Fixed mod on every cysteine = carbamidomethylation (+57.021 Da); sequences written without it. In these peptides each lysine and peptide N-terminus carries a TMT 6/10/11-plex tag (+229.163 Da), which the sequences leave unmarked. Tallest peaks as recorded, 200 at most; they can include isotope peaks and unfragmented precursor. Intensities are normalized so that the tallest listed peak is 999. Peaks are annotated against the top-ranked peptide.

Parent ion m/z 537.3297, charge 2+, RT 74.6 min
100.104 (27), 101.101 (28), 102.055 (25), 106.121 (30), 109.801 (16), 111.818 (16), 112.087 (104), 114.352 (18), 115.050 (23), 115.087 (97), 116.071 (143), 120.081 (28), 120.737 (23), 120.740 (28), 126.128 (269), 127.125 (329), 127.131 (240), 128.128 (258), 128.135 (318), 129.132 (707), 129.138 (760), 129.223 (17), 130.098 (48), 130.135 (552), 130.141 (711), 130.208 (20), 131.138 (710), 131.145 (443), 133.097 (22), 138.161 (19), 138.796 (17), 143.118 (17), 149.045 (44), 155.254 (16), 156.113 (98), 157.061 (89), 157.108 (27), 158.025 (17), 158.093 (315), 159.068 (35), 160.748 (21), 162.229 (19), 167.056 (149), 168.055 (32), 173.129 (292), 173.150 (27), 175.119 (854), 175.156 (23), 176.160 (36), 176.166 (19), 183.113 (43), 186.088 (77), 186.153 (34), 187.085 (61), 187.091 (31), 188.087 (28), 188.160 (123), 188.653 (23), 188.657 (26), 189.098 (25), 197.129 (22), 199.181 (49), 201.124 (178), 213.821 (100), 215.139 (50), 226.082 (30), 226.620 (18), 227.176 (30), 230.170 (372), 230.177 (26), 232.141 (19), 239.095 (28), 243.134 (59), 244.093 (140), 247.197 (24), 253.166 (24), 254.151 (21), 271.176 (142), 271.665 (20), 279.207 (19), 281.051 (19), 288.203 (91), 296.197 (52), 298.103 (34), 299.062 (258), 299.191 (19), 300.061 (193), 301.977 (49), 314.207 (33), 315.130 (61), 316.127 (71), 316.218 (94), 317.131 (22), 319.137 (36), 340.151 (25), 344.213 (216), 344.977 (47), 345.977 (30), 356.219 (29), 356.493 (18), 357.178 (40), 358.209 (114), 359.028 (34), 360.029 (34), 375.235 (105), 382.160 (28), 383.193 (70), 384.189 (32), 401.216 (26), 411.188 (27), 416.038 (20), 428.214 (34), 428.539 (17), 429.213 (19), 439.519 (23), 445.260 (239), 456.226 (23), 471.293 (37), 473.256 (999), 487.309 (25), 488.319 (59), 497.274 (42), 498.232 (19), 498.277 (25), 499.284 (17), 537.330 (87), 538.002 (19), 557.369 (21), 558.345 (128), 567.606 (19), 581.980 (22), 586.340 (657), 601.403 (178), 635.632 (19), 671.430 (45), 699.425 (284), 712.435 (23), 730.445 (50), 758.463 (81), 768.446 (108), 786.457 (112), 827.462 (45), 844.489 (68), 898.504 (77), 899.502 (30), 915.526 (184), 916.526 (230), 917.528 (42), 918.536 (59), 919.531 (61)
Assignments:
473.256: b2
175.119: y1
129.138: reporter
130.141: reporter
131.138: reporter
129.132: reporter
586.340: b3
130.135: reporter
131.145: reporter
230.170: intact tag
127.125: reporter
128.135: reporter
158.093: y1-NH3
173.129: LS-CO internal
699.425: b4
126.128: reporter
128.128: reporter
127.131: reporter
445.260: a2
344.213: b1
601.403: y5
201.124: LS internal
271.176: y2-NH3
558.345: a3
358.209: y3-NH3
786.457: b5
768.446: b5-H2O
375.235: y3
112.087: immonium R-NH3
316.218: a1
288.203: y2
537.330: p 2+
758.463: a5
488.319: y4
243.134: EL internal
296.197: LLS-H2O internal
215.139: EL-CO internal
730.445: y6
199.181: LL-CO internal
671.430: a4
183.113: LS-H2O internal
471.293: y4-NH3
314.207: LLS internal
227.176: LL internal
356.219: ELL internal
157.108: y1-H2O
102.055: immonium E
456.226: b2-NH3
712.435: y6-H2O
Match: NELLSLR
Estimated confidence: 50%
Close rivals: NEIISIR - 50%
Observed mass: 1072.645 Da

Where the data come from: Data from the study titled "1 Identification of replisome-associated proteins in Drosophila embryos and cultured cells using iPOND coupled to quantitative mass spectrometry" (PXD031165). Sample source (organism): Drosophila melanogaster. iPOND (isolation of proteins on nascent DNA) coupled to TMT quantitative proteomics was used to identify replication fork-associated proteins in post-MZT Drosophila embryos and cultured S2 cells. EdU pulse-labelled samples were compared with thymidine chase controls across biological replicates multiplexed in one TMT experiment per system. Sample details: material: whole embryos; time: 3-5 h after egg laying (post-MZT); extract: iPOND streptavidin pull-down of EdU-labelled nascent chromatin; multiplexed conditions: EdU pulse and thymidine chase replicates. The digestion used trypsin. Fragmentation technique: HCD.